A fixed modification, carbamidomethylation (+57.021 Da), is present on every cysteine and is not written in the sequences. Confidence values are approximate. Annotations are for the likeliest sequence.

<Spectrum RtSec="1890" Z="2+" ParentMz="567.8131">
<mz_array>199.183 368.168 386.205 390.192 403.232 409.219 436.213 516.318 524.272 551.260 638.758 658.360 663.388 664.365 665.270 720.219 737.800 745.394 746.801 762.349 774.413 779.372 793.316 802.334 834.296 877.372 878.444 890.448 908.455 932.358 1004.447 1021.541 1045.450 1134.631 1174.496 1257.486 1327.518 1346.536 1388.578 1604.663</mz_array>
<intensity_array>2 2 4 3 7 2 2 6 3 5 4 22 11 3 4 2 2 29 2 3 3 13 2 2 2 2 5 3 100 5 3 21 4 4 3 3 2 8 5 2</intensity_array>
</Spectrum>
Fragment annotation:
658.360: y5
745.394: y6
908.455: y7
1021.541: y8
890.448: y7-H2O
199.183: a2
Leading candidate: ILYSPDLWK - very strong, 99%
Chemical formula: C56H83N11O14
Precursor mass error: -0.4 ppm
Cleavages seen: 4 of 8
Order taken from the database: P5-K9

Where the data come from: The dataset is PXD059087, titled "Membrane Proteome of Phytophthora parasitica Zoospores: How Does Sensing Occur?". Sample source (organism): Phytophthora nicotianae. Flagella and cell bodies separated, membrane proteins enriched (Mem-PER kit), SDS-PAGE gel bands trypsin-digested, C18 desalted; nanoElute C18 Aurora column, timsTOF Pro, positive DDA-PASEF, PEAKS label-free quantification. Experimental condition: material: zoospore flagella membrane fraction; time: zoospore stage; medium: V8 liquid medium, then 2% water agar for 7 days, zoospores released in water; extract: membrane-enriched (Mem-PER), SDS-PAGE gel band in-gel tryptic digest. The proteins underwent trypsin digestion. Spectrometer: timsTOF Pro.